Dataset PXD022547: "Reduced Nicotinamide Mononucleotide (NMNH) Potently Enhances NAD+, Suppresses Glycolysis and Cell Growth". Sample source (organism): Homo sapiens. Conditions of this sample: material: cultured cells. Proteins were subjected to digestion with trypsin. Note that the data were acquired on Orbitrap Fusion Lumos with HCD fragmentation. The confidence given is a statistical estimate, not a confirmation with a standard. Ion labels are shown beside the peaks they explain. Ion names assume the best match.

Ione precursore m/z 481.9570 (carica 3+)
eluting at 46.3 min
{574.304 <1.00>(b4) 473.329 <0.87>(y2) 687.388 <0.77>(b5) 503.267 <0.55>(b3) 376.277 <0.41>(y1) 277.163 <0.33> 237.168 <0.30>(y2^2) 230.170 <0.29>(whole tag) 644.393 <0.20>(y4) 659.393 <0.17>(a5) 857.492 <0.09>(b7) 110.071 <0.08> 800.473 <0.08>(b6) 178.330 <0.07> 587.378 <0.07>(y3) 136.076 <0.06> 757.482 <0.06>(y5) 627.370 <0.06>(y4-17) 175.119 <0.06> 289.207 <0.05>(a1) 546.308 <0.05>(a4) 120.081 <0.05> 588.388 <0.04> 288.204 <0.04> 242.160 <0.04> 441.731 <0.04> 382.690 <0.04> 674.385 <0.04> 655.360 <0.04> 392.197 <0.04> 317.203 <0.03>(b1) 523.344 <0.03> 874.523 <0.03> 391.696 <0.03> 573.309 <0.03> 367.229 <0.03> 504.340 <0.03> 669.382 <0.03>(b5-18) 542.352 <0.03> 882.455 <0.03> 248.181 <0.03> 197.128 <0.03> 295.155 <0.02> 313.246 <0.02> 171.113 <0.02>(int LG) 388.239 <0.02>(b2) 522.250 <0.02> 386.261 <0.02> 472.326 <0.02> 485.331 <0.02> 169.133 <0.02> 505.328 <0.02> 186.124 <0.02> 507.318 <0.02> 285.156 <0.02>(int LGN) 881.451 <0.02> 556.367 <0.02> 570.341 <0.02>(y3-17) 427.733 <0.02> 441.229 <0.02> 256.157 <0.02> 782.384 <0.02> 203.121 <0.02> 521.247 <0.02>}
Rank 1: [+229.1629]-SADAILGNPK[+229.1629] - near certain
Modified residues: a TMT 6/10/11-plex tag on the N-terminus and a TMT 6/10/11-plex tag on K10 | Chemical formula: C58[13C]8H112N14[15N]2O19 | Calculated mass: 1442.8499 Da | Mass error: -0.5 ppm | Share of listed intensity explained: 76% | Cleavages seen: 9 of 9 | Protein's organism: Bos taurus | Peptide ends: one end was not made by the enzyme | Residues the ladder does not order: none